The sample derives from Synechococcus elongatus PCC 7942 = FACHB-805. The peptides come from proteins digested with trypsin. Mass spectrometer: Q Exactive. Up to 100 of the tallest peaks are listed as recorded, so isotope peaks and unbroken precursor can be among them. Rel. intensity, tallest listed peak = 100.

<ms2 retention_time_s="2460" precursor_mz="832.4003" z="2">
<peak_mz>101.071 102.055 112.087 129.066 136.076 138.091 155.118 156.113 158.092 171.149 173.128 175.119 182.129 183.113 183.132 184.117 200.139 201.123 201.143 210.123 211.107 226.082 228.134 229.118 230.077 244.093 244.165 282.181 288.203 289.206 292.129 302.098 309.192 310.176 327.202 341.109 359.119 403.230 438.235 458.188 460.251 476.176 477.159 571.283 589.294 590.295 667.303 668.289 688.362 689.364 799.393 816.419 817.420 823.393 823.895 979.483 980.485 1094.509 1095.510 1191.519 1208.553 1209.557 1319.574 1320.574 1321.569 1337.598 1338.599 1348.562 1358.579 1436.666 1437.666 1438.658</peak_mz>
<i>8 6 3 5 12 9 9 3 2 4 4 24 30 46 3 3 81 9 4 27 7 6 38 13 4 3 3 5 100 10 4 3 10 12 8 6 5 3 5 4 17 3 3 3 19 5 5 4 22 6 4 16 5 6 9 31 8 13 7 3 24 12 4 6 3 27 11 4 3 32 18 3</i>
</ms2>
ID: QVVENDYQVEGDLR (near certain)
Mods: none | Molecular formula: C70H110N20O27 | Calculated monoisotopic mass: 1662.7849 Da | Error: +0.7 ppm | Intensity explained: 85% | Backbone bonds with an ion: 12 of 13 | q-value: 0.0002 | From protein: Small ribosomal subunit protein uS13 (rpsM, Q31L28) | Precursor neutral mass: 1662.786 Da | Residues whose order the peaks leave open: Q1-V2
Ions assigned: 101.07 -> a1, 102.06 -> E immonium, 112.09 -> R-NH3 immonium, 136.08 -> Y immonium, 158.09 -> y1-NH3, 175.12 -> y1, 200.14 -> a2, 201.12 -> VE-CO internal, 201.14 -> a2 13C, 210.12 -> b2-H2O, 211.11 -> b2-NH3, 226.08 -> EN-H2O internal, 228.13 -> b2, 229.12 -> VE internal, 230.08 -> ND internal, 244.09 -> EN internal, 288.20 -> y2, 289.21 -> y2 13C, 292.13 -> YQ internal, 302.10 -> EGD internal, 309.19 -> b3-H2O, 310.18 -> b3-NH3, 327.20 -> b3, 341.11 -> END-H2O internal, 359.12 -> END internal, 403.23 -> y3, 438.24 -> b4-H2O, 458.19 -> VEND internal, 460.25 -> y4, 571.28 -> y5-H2O, 589.29 -> y5, 590.30 -> y5 13C, 667.30 -> b6-H2O, 668.29 -> b6-NH3, 688.36 -> y6, 689.36 -> y6 13C, 799.39 -> y7-NH3, 816.42 -> y7, 817.42 -> y7 13C, 823.39 -> prec-H2O++, 823.90 -> prec-H2O++ 13C, 979.48 -> y8, 980.49 -> y8 13C, 1094.51 -> y9, 1095.51 -> y9 13C, 1191.52 -> y10-NH3, 1208.55 -> y10, 1209.56 -> y10 13C, 1319.57 -> y11-H2O, 1320.57 -> y11-NH3, 1321.57 -> y11-NH3 13C, 1337.60 -> y11, 1338.60 -> y11 13C, 1358.58 -> b12-H2O, 1436.67 -> y12, 1437.67 -> y12 13C, 1438.66 -> y12 13C2